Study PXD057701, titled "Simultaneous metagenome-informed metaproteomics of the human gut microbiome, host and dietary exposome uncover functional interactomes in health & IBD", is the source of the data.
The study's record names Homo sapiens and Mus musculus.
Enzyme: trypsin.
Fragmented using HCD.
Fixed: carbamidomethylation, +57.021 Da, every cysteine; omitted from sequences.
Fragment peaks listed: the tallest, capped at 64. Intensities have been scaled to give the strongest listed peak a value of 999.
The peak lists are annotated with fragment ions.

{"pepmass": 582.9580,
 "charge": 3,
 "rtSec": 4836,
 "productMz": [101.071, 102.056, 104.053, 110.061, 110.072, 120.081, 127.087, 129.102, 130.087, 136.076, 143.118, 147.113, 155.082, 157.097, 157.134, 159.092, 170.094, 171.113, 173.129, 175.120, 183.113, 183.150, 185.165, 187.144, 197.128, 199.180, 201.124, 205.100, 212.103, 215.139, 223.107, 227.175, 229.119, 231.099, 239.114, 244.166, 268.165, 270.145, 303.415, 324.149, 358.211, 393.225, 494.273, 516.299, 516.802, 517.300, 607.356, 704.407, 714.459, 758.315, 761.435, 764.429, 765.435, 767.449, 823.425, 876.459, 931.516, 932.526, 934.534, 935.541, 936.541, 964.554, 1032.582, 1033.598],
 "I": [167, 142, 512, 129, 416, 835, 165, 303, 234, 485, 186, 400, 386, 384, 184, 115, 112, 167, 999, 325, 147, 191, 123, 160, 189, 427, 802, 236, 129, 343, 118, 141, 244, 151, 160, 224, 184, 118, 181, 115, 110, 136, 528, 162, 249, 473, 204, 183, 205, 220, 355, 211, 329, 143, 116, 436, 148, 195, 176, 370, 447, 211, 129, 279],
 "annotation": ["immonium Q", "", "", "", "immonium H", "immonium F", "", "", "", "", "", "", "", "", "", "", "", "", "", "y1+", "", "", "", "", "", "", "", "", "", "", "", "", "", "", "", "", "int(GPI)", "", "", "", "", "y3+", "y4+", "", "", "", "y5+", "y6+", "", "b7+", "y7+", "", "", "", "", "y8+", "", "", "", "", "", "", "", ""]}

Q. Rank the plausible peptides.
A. FSHSGNQLDGPITAFR - 0.99